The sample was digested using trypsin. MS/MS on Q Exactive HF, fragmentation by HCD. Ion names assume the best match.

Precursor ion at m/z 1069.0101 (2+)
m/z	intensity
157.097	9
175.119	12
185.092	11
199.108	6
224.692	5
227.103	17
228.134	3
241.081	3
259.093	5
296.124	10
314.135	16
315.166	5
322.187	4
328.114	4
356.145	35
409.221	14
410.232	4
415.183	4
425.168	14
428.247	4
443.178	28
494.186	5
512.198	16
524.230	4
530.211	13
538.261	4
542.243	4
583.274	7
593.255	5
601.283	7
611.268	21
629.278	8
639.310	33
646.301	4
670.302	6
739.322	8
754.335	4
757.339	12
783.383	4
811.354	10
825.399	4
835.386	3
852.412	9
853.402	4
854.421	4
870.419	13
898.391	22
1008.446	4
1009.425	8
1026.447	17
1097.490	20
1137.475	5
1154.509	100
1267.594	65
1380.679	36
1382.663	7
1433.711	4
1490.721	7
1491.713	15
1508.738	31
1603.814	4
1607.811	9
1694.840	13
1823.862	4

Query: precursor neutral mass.
2136.006 Da, calculated as (m/z − 1.00728) × 2.

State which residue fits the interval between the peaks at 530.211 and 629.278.
Gap: 99.067 | Match: valine (V) | Residue mass: 99.068

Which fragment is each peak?
175.119 (y1 +R) | 322.187 (y2 +F) | 409.221 (y3 +S) | 538.261 (y4 +E) | 639.310 (y5 +T) | 754.335 (y6 +D) | 811.354 (y7 +G) | 898.391 (y8 +S) | 1026.447 (y9 +Q) | 1097.490 (y10 +A) | 1154.509 (y11 +G) | 1267.594 (y12 +L) | 1380.679 (y13 +L) | 1508.738 (y14 +Q) | 1607.811 (y15 +V) | 1694.840 (y16 +S) | 1823.862 (y17 +E) | 185.092 (b2 +SP) | 314.135 (b3 +E) | 443.178 (b4 +E) | 530.211 (b5 +S) | 629.278 (b6 +V) | 757.339 (b7 +Q) | 870.419 (b8 +L) | 1008.446 (y9-18) | 1009.425 (y9-17) | 1137.475 (y11-17) | 1490.721 (y14-18) | 1491.713 (y14-17) | 296.124 (b3-18) | 425.168 (b4-18) | 512.198 (b5-18) | 611.268 (b6-18) | 739.322 (b7-18) | 852.412 (b8-18) | 853.402 (b8-17) | 157.097 (a2) | 415.183 (a4) | 601.283 (a6) | 199.108 (PE-28 internal) | 227.103 (PE internal) | 228.134 (VQ internal) | 241.081 (EE-18 internal) | 259.093 (EE internal) | 315.166 (SVQ internal) | 356.145 (PEE internal) | 542.243 (PEESV internal) | 670.302 (PEESVQ internal)

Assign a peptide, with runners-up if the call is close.
#1 SPEESVQLLGAQSGDTESFR	near certain, 99%

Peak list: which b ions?
b2, b3, b4, b5, b6, b7 and b8.

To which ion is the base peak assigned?
At m/z 1154.509 the ion is y11, which denotes the last 11 residues (GAQSGDTESFR), charge 1+.